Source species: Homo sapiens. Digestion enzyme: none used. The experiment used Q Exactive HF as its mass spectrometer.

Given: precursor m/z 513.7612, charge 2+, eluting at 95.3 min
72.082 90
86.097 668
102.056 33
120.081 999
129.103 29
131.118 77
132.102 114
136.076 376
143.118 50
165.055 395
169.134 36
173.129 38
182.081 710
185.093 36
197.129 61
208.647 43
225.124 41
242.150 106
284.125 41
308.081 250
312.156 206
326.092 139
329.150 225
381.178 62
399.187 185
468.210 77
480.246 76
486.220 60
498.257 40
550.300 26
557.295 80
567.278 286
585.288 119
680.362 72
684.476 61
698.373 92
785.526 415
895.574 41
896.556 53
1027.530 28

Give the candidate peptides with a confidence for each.
SPVDSVLFY (confident)

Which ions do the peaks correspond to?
{"F immonium": 120.081, "y1": 182.081, "L/I immonium": 86.097, "Y immonium": 136.076, "b6-H2O": 567.278, "y2": 329.150, "int PVD": 312.156, "b4": 399.187, "b6": 585.288, "b7": 698.373, "V immonium": 72.082, "a6": 557.295, "b5-H2O": 468.210, "b7-H2O": 680.362, "b4-H2O": 381.178, "int PV": 197.129, "b5": 486.220, "int PVDSV": 498.257, "int PV-CO": 169.134, "b2": 185.093}

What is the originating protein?
Catenin beta-1 (CTNNB1, P35222), residues 246 to 254.

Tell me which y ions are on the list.
y1 and y2.

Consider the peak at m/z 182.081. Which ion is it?
Peak m/z 182.081 -> y1: the last residue (Y), charge 1+.

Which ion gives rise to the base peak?
That peak, m/z 120.081, is F immonium: the immonium ion of phenylalanine.